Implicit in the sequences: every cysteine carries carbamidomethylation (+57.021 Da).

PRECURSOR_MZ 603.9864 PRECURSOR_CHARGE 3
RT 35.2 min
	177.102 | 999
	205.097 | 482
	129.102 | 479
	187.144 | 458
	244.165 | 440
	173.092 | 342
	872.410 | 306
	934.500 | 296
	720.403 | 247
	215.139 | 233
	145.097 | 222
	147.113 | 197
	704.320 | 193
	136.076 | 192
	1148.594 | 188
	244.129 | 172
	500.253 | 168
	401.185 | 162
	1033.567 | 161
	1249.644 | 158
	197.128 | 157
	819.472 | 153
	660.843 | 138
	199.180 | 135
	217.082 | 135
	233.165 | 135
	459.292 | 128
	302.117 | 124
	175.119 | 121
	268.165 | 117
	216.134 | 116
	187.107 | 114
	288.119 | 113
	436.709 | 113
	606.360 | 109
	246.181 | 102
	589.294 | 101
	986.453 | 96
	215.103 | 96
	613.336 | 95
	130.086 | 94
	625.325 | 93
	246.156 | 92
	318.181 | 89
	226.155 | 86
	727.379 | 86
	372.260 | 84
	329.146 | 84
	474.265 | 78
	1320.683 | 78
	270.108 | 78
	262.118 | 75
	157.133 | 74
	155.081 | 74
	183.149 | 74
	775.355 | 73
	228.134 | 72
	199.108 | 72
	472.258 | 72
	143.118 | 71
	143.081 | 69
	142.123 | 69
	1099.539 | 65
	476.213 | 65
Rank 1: GFLTAATDVDVNFSKPK (99%)
Modifications: none
Chemical formula: C82H128N20O26
Mass error: +3.6 ppm
Backbone bonds with an ion: 14 of 16
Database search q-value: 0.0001
Order taken from the database: G1-F2, T4-A5
Peak annotations:
147.113,y1 +K
244.165,y2 +P
372.260,y3 +K
459.292,y4 +S
606.360,y5 +F
720.403,y6 +N
819.472,y7 +V
934.500,y8 +D
1033.567,y9 +V
1148.594,y10 +D
1249.644,y11 +T
625.325,y11 2+
1320.683,y12 +A
660.843,y12 2+
205.097,b2 +GF
318.181,b3 +L
129.102,y1-H2O
130.086,y1-NH3
226.155,y2-H2O
472.258,b5-H2O
177.102,a2
143.081,int AA
145.097,int TA-CO
155.081,int TA-H2O
173.092,int TA
187.107,int DV-CO
215.103,int DV
216.134,int SK
217.082,int TD
244.129,int TAA
262.118,int NF
270.108,int ATD-H2O
288.119,int ATD
329.146,int DVN
476.213,int DVNF
Further peaks fit a co-eluting peptide: TIPGM(ox)VVINPADDVEAR/3 at m/z 604.98, with y1 175.119, b2 215.139, y2 246.156, y4 474.265, y5 589.294, y6 704.320, y7 775.355, y8 872.410, y9 986.453, y10 1099.539

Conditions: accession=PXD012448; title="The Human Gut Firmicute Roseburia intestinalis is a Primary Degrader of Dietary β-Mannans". Organism: Roseburia intestinalis L1-82. Sample details: strain: L1-82; genome: PRJNA30005; medium: YCFA with 0.5% glucose; time: mid-exponential phase. Proteins were proteolysed with trypsin. MS/MS on Q Exactive, fragmentation by HCD.